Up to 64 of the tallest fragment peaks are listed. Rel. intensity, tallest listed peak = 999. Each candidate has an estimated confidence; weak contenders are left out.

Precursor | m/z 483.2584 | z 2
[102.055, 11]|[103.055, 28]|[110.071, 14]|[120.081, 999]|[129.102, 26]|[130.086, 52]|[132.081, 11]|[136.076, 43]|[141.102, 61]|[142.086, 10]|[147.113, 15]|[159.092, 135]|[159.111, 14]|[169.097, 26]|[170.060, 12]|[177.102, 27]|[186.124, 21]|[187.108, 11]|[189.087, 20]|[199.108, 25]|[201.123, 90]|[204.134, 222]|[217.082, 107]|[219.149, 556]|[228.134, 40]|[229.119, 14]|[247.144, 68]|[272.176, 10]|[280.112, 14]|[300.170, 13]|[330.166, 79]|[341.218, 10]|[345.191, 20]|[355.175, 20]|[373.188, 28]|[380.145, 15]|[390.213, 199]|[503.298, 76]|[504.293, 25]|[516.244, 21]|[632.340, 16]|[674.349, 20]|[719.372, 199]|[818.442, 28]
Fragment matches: none made
Peptide: not identified
Neutral mass: 964.502 Da

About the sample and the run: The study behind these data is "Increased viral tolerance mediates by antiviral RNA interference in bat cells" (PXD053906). Sample organism: Pteropus alecto. The sample: strain: PaKi (bat kidney cell line); material: cell lysate immunoprecipitate; treatment: Sindbis virus (SINV-GFP) infection; dose: MOI 0.5; time: 24 h post infection; extract: J2 anti-dsRNA antibody pull-down. The enzyme used for digestion was trypsin. Fragment spectra were generated by HCD and measured on Q Exactive HF.